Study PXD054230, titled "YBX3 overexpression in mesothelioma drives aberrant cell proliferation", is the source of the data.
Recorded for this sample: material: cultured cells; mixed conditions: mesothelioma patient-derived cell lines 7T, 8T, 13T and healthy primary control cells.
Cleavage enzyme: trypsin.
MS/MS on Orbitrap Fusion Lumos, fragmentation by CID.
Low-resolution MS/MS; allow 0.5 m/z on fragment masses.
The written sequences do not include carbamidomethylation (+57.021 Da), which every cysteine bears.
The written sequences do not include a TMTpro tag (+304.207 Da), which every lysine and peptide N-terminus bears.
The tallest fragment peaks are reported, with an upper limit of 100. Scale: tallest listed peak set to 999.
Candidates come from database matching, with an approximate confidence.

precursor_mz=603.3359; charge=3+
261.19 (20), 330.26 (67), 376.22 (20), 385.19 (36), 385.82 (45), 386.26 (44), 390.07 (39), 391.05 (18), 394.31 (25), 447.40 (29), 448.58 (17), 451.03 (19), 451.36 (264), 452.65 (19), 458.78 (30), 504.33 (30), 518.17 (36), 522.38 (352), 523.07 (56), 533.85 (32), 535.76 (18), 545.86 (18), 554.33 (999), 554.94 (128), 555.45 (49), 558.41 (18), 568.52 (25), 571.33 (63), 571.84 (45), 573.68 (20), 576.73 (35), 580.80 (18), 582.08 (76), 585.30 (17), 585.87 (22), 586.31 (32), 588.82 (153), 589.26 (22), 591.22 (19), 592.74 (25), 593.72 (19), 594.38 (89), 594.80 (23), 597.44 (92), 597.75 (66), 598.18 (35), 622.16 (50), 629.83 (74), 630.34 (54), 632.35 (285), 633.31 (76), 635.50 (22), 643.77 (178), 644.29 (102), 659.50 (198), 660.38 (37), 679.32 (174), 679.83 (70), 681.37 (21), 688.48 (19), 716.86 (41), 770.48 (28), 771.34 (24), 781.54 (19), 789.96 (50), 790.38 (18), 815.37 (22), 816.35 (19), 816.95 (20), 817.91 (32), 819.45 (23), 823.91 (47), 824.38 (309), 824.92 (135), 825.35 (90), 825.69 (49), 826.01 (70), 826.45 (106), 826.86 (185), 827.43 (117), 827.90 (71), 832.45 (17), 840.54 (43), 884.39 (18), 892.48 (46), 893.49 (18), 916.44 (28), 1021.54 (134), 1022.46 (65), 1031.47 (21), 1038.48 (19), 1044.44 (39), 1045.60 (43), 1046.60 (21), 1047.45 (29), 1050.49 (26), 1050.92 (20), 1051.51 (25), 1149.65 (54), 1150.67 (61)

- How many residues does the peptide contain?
  It contains 11 residues.

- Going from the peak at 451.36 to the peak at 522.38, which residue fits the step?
  Gap of 71.02 observed, consistent with residue mass 71.04 for alanine (A).

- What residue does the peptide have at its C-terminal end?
  That is lysine (K).

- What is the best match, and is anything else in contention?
  AAGQPYEQHAK
Estimated probability: 0.99
Next best: none

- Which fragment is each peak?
  451.36 y1
522.38 y2
659.50 y3
916.44 y5
458.78 y5++
588.82 y7++
681.37 y9++
716.86 y10++
447.40 b2
632.35 b4
892.48 b6
1021.54 b7
1149.65 b8
679.32 b10++
770.48 y4-NH3
643.77 b9++ or y8-H2O++
597.44 prec-H2O+++
633.31 b4 isotope
660.38 y3 isotope
893.49 b6 isotope
1022.46 b7 isotope

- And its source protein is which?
  Cyclin-G-associated kinase (GAK, O14976), residues 1279 to 1289.